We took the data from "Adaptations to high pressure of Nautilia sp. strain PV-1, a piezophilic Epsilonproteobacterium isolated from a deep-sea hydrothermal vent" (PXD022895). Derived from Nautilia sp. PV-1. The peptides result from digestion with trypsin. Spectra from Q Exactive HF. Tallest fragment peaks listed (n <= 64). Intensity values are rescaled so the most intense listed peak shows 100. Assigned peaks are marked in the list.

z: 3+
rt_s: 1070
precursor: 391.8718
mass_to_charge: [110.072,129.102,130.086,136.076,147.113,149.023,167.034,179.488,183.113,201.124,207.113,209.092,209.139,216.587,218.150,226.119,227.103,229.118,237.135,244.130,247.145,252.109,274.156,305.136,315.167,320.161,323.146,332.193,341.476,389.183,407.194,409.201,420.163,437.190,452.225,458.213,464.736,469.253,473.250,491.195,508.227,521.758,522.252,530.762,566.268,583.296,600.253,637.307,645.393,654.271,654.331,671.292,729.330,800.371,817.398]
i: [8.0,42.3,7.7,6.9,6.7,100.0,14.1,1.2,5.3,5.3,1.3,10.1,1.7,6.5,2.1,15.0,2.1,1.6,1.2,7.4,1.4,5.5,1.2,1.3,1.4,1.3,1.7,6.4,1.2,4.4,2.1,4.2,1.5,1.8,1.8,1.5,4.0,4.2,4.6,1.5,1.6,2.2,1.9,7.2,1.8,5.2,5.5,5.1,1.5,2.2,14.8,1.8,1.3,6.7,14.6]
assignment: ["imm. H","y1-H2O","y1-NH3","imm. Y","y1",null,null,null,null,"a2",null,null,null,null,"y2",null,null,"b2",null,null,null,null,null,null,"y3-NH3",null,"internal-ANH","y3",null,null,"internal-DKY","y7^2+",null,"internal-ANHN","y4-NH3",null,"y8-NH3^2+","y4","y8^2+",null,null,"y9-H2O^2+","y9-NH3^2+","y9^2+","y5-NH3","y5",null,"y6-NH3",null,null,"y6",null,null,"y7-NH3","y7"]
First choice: IDKYANHNAK
Reliability: 0.99
PTMs: none | Calculated monoisotopic mass: 1172.5938 Da | Error: -0.2 ppm | Bond coverage: 9 of 9 | Source protein: Abc transport system ATP-binding protein (NAMH_0209, B9L7M5) | Location: 139-148 | Observed mass: 1172.594 Da | Stretches of unproven order: none